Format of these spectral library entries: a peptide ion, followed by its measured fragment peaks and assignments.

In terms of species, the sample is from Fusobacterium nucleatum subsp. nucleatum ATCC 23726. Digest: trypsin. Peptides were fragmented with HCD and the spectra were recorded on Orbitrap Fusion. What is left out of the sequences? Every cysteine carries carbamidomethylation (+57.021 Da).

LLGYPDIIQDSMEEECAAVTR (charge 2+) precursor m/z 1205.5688
159.0918 (9)
173.4496 (22)
175.1192 (35) "y1"
185.0924 (10) "PD-28 internal"
193.0975 (13)
199.1809 (69) "a2"
200.1399 (9)
201.1239 (10) "VT internal"
213.0874 (99) "PD internal"
226.1193 (9)
227.1759 (73) "b2"
228.1348 (12)
229.1188 (11) "DI internal"
233.1292 (12) "YP-28 internal"
244.0935 (13) "QD internal"
254.1504 (11)
261.1241 (15) "YP internal"
261.1595 (17)
276.1674 (16) "y2"
284.1976 (72) "b3"
298.1770 (22)
326.1720 (100) "PDI internal"
345.2186 (13)
346.1189 (10)
357.1783 (9) "IQD internal"
374.2087 (12)
375.2362 (34) "y3"
378.1669 (17)
411.2615 (20)
419.2665 (38)
439.2562 (23) "PDII internal"
446.2740 (16) "y4"
473.2775 (15)
477.2357 (20)
517.3108 (11) "y5"
546.2556 (11)
590.3201 (14)
659.3417 (14) "b6"
677.3419 (23) "y6"
682.3430 (15) "PDIIQD internal"
806.3855 (26) "y7"
829.5157 (18)
935.4272 (32) "y8"
1064.4709 (34) "y9"
1108.6429 (15)
1144.5365 (15)
1162.6498 (38)
1188.6635 (12)
1195.5111 (28) "y10"
1238.6438 (11)
1282.5435 (83) "y11"
1337.6862 (10)
1348.6693 (14)
1371.7048 (10)
1397.5693 (64) "y12"
1402.7048 (11)
1492.8629 (11)
1507.6183 (15) "y13-18"
1508.6067 (28) "y13-17"
1525.6301 (77) "y13"
1638.7137 (62) "y14"
1691.9154 (10)
1751.7964 (14) "y15"
1963.8745 (34) "y17"
Certainty: 99%

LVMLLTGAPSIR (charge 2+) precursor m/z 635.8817
120.0809 (10)
129.1024 (13)
130.0864 (3)
136.0758 (9)
143.1181 (8)
147.1130 (7)
171.1131 (6)
173.4521 (7)
175.1192 (14) "y1"
185.0924 (3) "PS internal"
185.1652 (48) "a2"
186.1240 (4)
187.1445 (3) "LT-28 internal"
197.1287 (3) "LT-18 internal"
199.1809 (11) "LL-28 internal"
201.0874 (3)
201.1238 (3) "SI internal"
203.1217 (3) "VM-28 internal"
213.1601 (72) "b2"
215.1395 (4) "LT internal"
217.1373 (26) "ML-28 internal"
227.1759 (11) "LL internal"
231.1167 (6) "VM internal"
245.1325 (18) "ML internal"
249.1603 (3)
260.1974 (3)
271.1778 (3) "y2-17"
272.1248 (3)
277.1187 (3)
280.1664 (3) "PSI-18 internal"
281.2231 (4)
283.1414 (2)
298.1768 (2) "PSI internal"
299.1794 (12)
310.2135 (3)
326.2447 (4)
331.2350 (3)
340.2604 (3)
343.1988 (2) "LTGA internal"
344.2011 (37) "b3"
358.2165 (13) "MLL internal"
398.7384 (3) "y8-18(2+)"
406.1949 (2)
412.2589 (6)
429.2905 (5) "a4"
441.2528 (2)
455.2628 (24) "y4-17"
457.2854 (6) "b4"
472.2891 (26) "y4"
531.3149 (4)
543.3262 (11) "y5"
600.3480 (56) "y6"
657.3689 (5)
660.3584 (3)
683.3851 (2) "y7-18"
701.3960 (100) "y7"
711.3804 (2)
796.4699 (6) "y8-18"
797.4633 (3)
807.4267 (5)
814.4802 (73) "y8"
909.5530 (3) "y9-18"
927.5646 (37) "y9"
1058.6051 (36) "y10"
Certainty: 99%

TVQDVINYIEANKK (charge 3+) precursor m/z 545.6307
136.0758 (19) "imm. Y"
143.1180 (3)
147.1130 (7) "y1"
173.1287 (100) "a2"
181.0612 (3)
185.1652 (3)
187.1080 (7) "DV-28 internal"
187.1444 (7)
198.0877 (3)
201.1237 (15) "b2"
215.1030 (5) "DV internal"
215.1394 (5)
226.0826 (7)
226.1191 (11)
227.0667 (5)
228.1347 (8) "VQ internal"
233.1653 (5)
243.1459 (5) "NK internal"
244.0933 (21) "QD internal"
249.1602 (3)
250.1192 (5) "NY-28 internal"
275.2084 (5) "y2"
278.1143 (4) "NY internal"
294.1820 (12)
297.1565 (5)
298.1404 (5)
315.1673 (4)
325.1515 (6)
326.1354 (5)
328.1876 (3) "DVI internal"
343.1621 (20) "VQD internal"
372.2251 (3) "y3-17"
389.2518 (8) "y3"
391.1987 (6) "INY internal"
409.2092 (6)
411.2252 (4)
426.1996 (3) "b4-18"
439.2203 (4)
444.2103 (5) "b4"
460.2893 (14) "y4"
490.2664 (4) "y8(2+)"
508.2781 (7)
520.2417 (3) "NYIE internal"
525.2684 (3) "b5-18"
543.2789 (3) "b5"
552.2793 (4)
571.3217 (6) "y5-18"
589.3323 (25) "y5"
621.3625 (4)
634.2850 (3)
702.4167 (19) "y6"
708.8799 (5) "y12-18(2+)"
715.3436 (4)
716.3296 (5)
722.4109 (10)
761.4331 (3)
804.3907 (3)
865.4802 (13) "y7"
892.5164 (3)
962.4974 (7) "y8-17"
979.5231 (23) "y8"
1075.5819 (3) "y9-17"
1092.6073 (10) "y9"
1191.6755 (3) "y10"
Certainty: 99%

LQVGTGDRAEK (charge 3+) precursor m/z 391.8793
110.0715 (6)
113.0711 (6)
129.1025 (100) "y1-18"
130.0865 (30) "y1-17"
131.0817 (12)
131.1181 (36)
136.0759 (27)
147.1130 (41) "y1"
149.0236 (44)
157.0974 (7)
159.0766 (7)
169.1339 (8)
175.1192 (19)
182.1291 (18)
183.1131 (37)
185.1652 (5)
197.1290 (6)
200.1398 (15)
208.0972 (12)
217.1373 (13)
225.1238 (12) "b2-17"
235.1446 (7)
240.1348 (8)
242.1506 (14) "b2"
254.1619 (11)
257.1979 (6)
258.1454 (8) "y2-18"
275.2084 (22)
278.1539 (13)
292.1664 (21)
304.1623 (15)
370.2207 (15)
375.1997 (8)
388.6996 (9) "y7(2+)"
398.2155 (27)
403.2308 (15)
408.2050 (7) "y8-18(2+)"
417.2104 (9) "y8(2+)"
438.2723 (24)
482.2372 (9)
487.2270 (6)
499.2636 (50)
503.2945 (14) "y4"
509.2479 (5)
510.2318 (5)
527.2584 (96)
529.2379 (6)
537.3409 (15)
547.2479 (12)
612.3475 (17)
618.3191 (7) "y5"
640.3422 (13)
648.2962 (7)
657.3336 (6) "y6-18"
658.3200 (7) "y6-17"
659.3141 (9)
675.3433 (31) "y6"
687.3074 (12)
705.3181 (22)
758.3806 (7) "y7-18"
776.3916 (13) "y7"
815.4016 (12) "y8-18"
816.3931 (9) "y8-17"
833.4131 (52) "y8"
Certainty: 99%

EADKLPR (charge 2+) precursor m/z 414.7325
88.0393 (6) "imm. D"
101.0709 (6)
102.0550 (13) "a1"
110.0714 (17)
112.0870 (7) "imm. R-17"
115.0865 (6)
117.1021 (5)
120.0807 (6)
129.0971 (4)
129.1023 (100)
130.0863 (19)
136.0756 (11)
140.0820 (5)
143.1183 (4)
147.1128 (25)
149.1553 (8)
149.1608 (9)
149.1658 (11)
149.1714 (21)
149.1774 (19)
149.1825 (9)
149.1880 (10)
155.0816 (30)
158.0925 (7) "y1-17"
173.0922 (27) "a2"
173.4485 (14)
173.4580 (10)
175.1190 (49) "y1"
183.0766 (14) "b2-18"
183.1494 (6) "LP-28 internal"
185.1647 (5)
197.1650 (9)
209.0925 (7)
211.1083 (6)
211.1445 (5) "LP internal"
212.1393 (5)
226.1189 (35)
229.1188 (7)
244.1297 (17) "DK internal"
244.1659 (12)
248.6661 (10) "y4-17(2+)"
255.1457 (30) "y2-17"
257.1796 (12) "y4(2+)"
258.1455 (14)
262.1721 (5)
272.1722 (88) "y2"
276.1557 (9)
292.1042 (5)
340.1505 (6)
346.4815 (4)
350.2122 (6) "y6(2+)"
355.0692 (7)
357.1779 (9)
375.2231 (10)
385.2564 (66) "y3"
405.7288 (10) "p-18(2+)"
463.0800 (4)
496.3243 (5) "y4-17"
513.3516 (47) "y4"
521.2724 (6)
539.2827 (7) "b5-18"
628.3782 (28) "y5"
699.4160 (10) "y6"
714.3698 (6)
Certainty: 99%